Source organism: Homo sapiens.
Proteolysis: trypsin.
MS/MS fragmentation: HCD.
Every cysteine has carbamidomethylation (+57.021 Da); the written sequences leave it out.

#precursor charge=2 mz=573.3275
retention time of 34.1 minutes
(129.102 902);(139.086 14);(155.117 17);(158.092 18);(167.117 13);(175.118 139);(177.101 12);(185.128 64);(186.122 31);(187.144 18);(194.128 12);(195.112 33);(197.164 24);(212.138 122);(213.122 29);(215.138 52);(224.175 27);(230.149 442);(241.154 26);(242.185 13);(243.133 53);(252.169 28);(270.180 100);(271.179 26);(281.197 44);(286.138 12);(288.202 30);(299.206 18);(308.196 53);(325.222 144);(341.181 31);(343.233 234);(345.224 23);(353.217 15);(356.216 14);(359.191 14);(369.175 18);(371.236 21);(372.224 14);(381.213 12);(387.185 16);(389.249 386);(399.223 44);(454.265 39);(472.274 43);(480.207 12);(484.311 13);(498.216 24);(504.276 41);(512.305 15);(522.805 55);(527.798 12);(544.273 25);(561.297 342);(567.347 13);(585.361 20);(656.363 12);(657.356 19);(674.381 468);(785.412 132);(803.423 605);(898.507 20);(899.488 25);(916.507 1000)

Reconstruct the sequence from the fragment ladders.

Charge 2+ and m/z 573.3275 put the neutral mass of the precursor at 1144.640 Da.

Beginning at water plus a proton (19.018), read the y ions from the C-terminus:
y1 175.118: +156.100 = R
y2 288.202: +113.084 = L/I
y3 389.249: +101.047 = T
y4 504.276: +115.027 = D
y5 561.297: +57.021 = G
y6 674.381: +113.084 = L/I
y7 803.423: +129.042 = E
y8 916.507: +113.084 = L/I
Final y -> MH+: 229.14 = perhaps K + T (order unknown)

Start at 1.007 (a proton) and follow the b series from the N-terminus:
b2 230.149: +229.142 = perhaps K + T (order unknown)
b3 343.233: +113.084 = L/I
b4 472.274: +129.041 = E
b5 585.361: +113.087 = L/I

From these steps alone: <229.142>LELGDTLR. I and L are not distinguished.

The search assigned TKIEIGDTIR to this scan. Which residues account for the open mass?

Gap 229.142 -> TK (229.143)
Calculated mass 1144.645 Da; observed 1144.640 Da.

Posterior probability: 99%
Matched peaks: y1 +R 175.12, y2 +I 288.20, y3 +T 389.25, y4 +D 504.28, y5 +G 561.30, y6 +I 674.38, y7 +E 803.42, y8 +I 916.51, y9^2 +K 522.81, b2 +TK 230.15, b3 +I 343.23, b4 +E 472.27, b5 +I 585.36, y1-NH3 158.09, y2-NH3 271.18, y3-H2O 371.24, y3-NH3 372.22, y5-NH3 544.27, y6-NH3 657.36, y7-H2O 785.41, y8-NH3 899.49, b2-H2O 212.14, b2-NH3 213.12, b3-H2O 325.22, b4-H2O 454.27, b5-H2O 567.35, int TI-CO 187.14, int TI 215.14, int KI 242.19, int IE 243.13, int IGD 286.14, int IEI 356.22, int IGDT 387.19, int KIEI 484.31